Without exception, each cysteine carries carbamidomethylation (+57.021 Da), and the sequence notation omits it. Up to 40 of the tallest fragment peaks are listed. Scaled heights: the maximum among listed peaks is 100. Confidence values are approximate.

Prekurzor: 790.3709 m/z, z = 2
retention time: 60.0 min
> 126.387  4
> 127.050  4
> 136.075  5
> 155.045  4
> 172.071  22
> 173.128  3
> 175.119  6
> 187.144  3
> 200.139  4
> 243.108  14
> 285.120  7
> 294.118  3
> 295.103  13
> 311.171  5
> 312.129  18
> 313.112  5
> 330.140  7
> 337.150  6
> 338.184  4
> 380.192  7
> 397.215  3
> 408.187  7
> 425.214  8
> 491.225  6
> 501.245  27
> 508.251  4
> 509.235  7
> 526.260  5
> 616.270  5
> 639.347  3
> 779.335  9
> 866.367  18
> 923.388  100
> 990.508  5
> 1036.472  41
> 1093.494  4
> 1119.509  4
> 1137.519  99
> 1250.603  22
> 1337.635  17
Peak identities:
y1+	175.119
y2+	338.184
y3+	501.245
y4+	616.270
y5+	779.335
y6+	866.367
y7+	923.388
y8+	1036.472
y9+	1137.519
y10+	1250.603
y11+	1337.635
b2+	172.071
b3+	243.108
b4+	330.140
y9-H2O+	1119.509
b2-NH3+	155.045
b4-H2O+	312.129
b4-NH3+	313.112
b5-H2O+	425.214
b6-H2O+	526.260
b7-H2O+	639.347
Imm-Y	136.075
Interpretation: GNASITLGSYDYYR
Confidence: very high
Elemental formula: C70H102N18O24
Intensity explained: 82%
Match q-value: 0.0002
From protein: TonB-dependent siderophore receptor (PBR_0438, D8DUF8)
Protein positions: 187-200
Protein's organism: Segatella baroniae
Observed mass: 1578.727 Da

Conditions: Organism(s): Segatella baroniae B14. Recorded for this sample: strain: B14; material: cells; medium: M2-B. Proteins were digested with trypsin. Instrument used: Q Exactive HF. Fragmentation used: HCD.